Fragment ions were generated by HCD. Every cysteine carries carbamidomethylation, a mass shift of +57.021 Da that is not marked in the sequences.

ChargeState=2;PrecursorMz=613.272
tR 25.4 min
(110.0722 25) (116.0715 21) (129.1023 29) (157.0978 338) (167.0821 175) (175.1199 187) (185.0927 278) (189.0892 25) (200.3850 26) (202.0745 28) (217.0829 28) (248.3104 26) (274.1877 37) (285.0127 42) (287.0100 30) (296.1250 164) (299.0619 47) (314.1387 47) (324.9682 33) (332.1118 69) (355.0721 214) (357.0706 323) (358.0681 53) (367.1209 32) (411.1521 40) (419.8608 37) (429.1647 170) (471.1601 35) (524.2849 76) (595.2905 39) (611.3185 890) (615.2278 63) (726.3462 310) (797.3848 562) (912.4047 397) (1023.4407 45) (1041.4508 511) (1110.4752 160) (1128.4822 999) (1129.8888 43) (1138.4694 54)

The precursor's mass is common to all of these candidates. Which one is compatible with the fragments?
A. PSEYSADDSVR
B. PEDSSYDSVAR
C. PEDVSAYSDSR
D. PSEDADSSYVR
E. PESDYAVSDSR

Option D. Matched fragment ions of the b and y series: 7 for A, 4 for B, 3 for C, 13 for D and 6 for E.

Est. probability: 0.99
Ions assigned: 175.1199 (y1 +R), 274.1877 (y2 +V), 524.2849 (y4 +SY), 611.3185 (y5 +S), 726.3462 (y6 +D), 797.3848 (y7 +A), 912.4047 (y8 +D), 1041.4508 (y9 +E), 1128.4822 (y10 +S), 185.0927 (b2 +PS), 314.1387 (b3 +E), 429.1647 (b4 +D), 615.2278 (b6 +AD), 1023.4407 (y9-H2O), 1110.4752 (y10-H2O), 167.0821 (b2-H2O), 296.1250 (b3-H2O), 411.1521 (b4-H2O), 157.0978 (a2), 189.0892 (int(SE-CO)), 217.0829 (int(SE)), 332.1118 (int(SED))